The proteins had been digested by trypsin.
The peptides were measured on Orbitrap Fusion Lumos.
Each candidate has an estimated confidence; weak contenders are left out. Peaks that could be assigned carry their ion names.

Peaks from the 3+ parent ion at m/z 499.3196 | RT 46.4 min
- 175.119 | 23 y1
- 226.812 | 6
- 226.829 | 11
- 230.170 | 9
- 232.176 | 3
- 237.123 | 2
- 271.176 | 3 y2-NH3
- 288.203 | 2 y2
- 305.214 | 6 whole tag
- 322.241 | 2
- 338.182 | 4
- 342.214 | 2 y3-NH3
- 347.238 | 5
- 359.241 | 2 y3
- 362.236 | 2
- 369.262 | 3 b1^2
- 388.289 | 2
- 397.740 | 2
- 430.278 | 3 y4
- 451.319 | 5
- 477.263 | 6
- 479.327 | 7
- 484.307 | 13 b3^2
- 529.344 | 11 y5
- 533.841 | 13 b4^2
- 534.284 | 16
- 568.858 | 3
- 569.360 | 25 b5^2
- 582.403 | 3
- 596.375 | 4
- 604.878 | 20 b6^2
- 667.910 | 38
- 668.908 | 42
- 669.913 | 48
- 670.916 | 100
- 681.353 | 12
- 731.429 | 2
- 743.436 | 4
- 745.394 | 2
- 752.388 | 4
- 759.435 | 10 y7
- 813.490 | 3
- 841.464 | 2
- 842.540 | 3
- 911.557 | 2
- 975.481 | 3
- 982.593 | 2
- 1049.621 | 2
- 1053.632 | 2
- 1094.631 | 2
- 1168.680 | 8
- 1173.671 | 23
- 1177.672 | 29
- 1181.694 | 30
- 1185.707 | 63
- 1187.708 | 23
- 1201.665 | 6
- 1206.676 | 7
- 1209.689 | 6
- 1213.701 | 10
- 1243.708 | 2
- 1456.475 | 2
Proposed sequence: (+304.21)-K(+304.21)TEVAALR
Match probability: 99%
Competing matches: none in contention
Formula: C54[13C]14H120N14[15N]4O18
Precursor mass error: -0.6 ppm
Bond coverage: 6 of 7
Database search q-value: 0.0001
Observed mass: 1494.937 Da